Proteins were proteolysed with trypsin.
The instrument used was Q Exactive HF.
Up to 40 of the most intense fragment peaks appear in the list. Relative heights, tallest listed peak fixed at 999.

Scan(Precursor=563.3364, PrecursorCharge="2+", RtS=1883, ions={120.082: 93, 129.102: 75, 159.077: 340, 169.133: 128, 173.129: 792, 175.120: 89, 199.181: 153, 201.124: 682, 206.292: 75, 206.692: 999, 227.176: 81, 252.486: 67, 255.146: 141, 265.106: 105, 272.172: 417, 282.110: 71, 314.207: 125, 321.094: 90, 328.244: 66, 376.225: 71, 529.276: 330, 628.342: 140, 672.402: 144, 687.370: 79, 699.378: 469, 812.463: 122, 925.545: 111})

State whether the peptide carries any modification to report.
The answer is no.

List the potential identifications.
TVIIAVGAEPR, probability 99%

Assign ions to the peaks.
173.129 = a2; 175.120 = y1; 199.181 = II-CO internal; 201.124 = b2; 227.176 = II internal; 255.146 = y2-NH3; 272.172 = y2; 314.207 = b3; 529.276 = y5; 628.342 = y6; 699.378 = y7; 812.463 = y8; 925.545 = y9

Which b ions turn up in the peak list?
b2 and b3.

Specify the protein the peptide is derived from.
Thioredoxin reductase (PF1422, Q8U108), residues 152 to 162; number of other genes with the same peptide: 1.

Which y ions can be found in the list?
y1, y2, y5, y6, y7, y8 and y9.